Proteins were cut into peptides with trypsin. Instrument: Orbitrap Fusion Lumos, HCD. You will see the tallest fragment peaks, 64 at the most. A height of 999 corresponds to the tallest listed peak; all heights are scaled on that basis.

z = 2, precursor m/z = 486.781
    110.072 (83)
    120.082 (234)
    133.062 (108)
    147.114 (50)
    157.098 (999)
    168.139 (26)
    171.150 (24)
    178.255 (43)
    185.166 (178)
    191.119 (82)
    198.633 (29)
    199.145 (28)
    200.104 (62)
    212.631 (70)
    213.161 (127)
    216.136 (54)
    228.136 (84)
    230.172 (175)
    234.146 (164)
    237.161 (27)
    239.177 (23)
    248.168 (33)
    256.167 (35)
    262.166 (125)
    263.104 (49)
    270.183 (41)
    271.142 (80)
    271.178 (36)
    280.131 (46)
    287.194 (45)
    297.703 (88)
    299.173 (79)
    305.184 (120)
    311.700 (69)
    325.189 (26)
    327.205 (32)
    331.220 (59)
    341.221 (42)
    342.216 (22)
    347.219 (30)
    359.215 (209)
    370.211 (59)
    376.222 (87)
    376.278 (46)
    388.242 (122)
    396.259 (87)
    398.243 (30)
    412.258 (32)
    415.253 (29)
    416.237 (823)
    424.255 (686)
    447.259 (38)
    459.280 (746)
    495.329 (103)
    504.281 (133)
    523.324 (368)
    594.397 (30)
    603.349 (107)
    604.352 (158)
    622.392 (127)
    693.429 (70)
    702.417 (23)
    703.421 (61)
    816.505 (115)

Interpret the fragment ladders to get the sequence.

For precursor m/z 486.781 and charge 2+: neutral mass 971.547 Da.

b series from the N-terminal end, starting value H+ (1.007):
b1 287.194: +286.187 = G with the terminal +229.16
b2 424.255: +137.061 = H
b3 523.324: +99.069 = V
b4 622.392: +99.068 = V
b5 693.429: +71.037 = A
Last b ion to whole peptide (MH+, less water): 261.12 = a gap (could be F + N, in either order)

Together the steps give (+229.16)-GHVVA{261.12}, with each open stretch written as its mass.

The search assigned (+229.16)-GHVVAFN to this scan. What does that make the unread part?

FN accounts for the 261.12 gap (calc. 261.111).
The whole peptide comes to 971.539 Da, against 971.547 measured.

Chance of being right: 0.98
Fragment matches:
110.07,immonium H
120.08,immonium F
133.06,y1
230.17,tag ion
263.10,y2-NH3
270.18,int(VVA)
280.13,y2
287.19,b1
311.70,b4²⁺
347.22,b5²⁺
396.26,a2
424.26,b2
495.33,a3
523.32,b3
594.40,a4
622.39,b4
693.43,b5